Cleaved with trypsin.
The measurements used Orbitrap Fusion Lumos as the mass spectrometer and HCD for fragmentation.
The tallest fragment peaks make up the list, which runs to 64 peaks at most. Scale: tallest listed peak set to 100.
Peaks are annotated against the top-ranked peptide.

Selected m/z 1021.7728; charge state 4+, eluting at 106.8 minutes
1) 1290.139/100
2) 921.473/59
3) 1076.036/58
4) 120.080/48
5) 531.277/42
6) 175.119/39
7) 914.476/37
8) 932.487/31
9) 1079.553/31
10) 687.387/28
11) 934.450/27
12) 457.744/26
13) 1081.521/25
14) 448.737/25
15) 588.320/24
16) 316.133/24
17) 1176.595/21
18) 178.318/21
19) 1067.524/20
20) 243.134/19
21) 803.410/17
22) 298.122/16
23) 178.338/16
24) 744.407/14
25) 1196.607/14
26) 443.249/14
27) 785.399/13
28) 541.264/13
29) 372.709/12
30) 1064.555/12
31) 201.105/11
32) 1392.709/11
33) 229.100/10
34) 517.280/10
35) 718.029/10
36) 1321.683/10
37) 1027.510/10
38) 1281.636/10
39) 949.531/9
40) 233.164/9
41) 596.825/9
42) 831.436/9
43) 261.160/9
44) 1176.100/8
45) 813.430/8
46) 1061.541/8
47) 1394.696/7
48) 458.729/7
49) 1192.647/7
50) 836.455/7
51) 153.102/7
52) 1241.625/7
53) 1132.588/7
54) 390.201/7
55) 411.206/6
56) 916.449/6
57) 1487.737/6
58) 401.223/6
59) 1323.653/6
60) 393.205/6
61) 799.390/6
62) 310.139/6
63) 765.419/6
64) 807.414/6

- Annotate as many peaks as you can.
  120.080 [immonium F], 175.119 [y1], 201.105 [internal PM-CO], 229.100 [internal PM], 233.164 [internal FL-CO], 243.134 [internal LE], 261.160 [internal FL], 298.122 [internal PMS-H2O], 310.139 [internal PPD], 316.133 [internal PMS], 390.201 [internal FLE], 411.206 [y6-H2O++], 517.280 [b3], 588.320 [b4], 687.387 [b5], 744.407 [b6], 807.414 [y12++], 813.430 [b7-H2O], 831.436 [b7], 914.476 [b8-H2O], 921.473 [y14++], 932.487 [b8], 1027.510 [y16++], 1061.541 [b9-H2O], 1067.524 [y17-NH3++], 1076.036 [y17++], 1079.553 [b9], 1132.588 [y18++], 1176.100 [y19++], 1176.595 [y19++ M+1], 1192.647 [b10], 1196.607 [y9], 1241.625 [y20++], 1281.636 [y21-NH3++], 1290.139 [y21++], 1321.683 [b11], 1392.709 [b12]

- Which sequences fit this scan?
  (+229.16)-GTEAVGSTFLEAIPMSLPPDVEFNRPFLC(+57.02)ILYDR
ID confidence: high, 99%
Runners-up: none

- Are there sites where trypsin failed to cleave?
  The peptide contains none.